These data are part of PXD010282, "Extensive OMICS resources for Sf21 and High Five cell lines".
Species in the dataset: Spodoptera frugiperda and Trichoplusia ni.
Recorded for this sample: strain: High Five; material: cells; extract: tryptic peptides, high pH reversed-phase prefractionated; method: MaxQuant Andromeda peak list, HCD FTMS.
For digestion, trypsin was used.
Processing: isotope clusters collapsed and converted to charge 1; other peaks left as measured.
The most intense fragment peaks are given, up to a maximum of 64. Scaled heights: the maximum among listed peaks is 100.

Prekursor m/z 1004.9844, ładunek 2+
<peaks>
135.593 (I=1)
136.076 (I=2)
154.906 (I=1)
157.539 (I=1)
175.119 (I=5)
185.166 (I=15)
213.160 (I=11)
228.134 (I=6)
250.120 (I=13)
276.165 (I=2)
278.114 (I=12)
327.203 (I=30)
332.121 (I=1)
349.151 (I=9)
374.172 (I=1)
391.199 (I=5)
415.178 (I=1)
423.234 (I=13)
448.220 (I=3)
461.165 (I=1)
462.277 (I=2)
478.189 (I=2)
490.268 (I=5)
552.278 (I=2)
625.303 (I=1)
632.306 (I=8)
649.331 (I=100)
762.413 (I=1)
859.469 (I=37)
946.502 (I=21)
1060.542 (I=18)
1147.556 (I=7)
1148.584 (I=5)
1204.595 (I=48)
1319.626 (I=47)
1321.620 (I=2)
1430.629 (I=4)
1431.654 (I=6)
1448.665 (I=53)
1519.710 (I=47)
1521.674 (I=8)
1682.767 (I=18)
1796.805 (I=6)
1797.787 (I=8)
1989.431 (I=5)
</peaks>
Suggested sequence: VINYAEDGSNSPIPEFTR
ID confidence: 99%
Formula: C88H133N23O31; Precursor error: +0.2 ppm; Matched intensity: 91%; Bonds covered: 15 of 17; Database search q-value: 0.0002; Neutral mass: 2007.954 Da
Interpreted peaks:
<peaks>
135.593 (I=1) ?
136.076 (I=2) imm(Y)
154.906 (I=1) ?
157.539 (I=1) ?
175.119 (I=5) y1
185.166 (I=15) a2
213.160 (I=11) b2
228.134 (I=6) int IN
250.120 (I=13) int NY-28
276.165 (I=2) y2
278.114 (I=12) int NY
327.203 (I=30) b3
332.121 (I=1) ?
349.151 (I=9) int NYA
374.172 (I=1) int PEF
391.199 (I=5) int INY
415.178 (I=1) ?
423.234 (I=13) y3
448.220 (I=3) ?
461.165 (I=1) ?
462.277 (I=2) ?
478.189 (I=2) ?
490.268 (I=5) b4
552.278 (I=2) y4
625.303 (I=1) ?
632.306 (I=8) y5-17
649.331 (I=100) y5
762.413 (I=1) y6
859.469 (I=37) y7
946.502 (I=21) y8
1060.542 (I=18) y9
1147.556 (I=7) ?
1148.584 (I=5) ?
1204.595 (I=48) y11
1319.626 (I=47) y12
1321.620 (I=2) ?
1430.629 (I=4) ?
1431.654 (I=6) y13-17
1448.665 (I=53) y13
1519.710 (I=47) y14
1521.674 (I=8) ?
1682.767 (I=18) y15
1796.805 (I=6) y16
1797.787 (I=8) ?
1989.431 (I=5) ?
</peaks>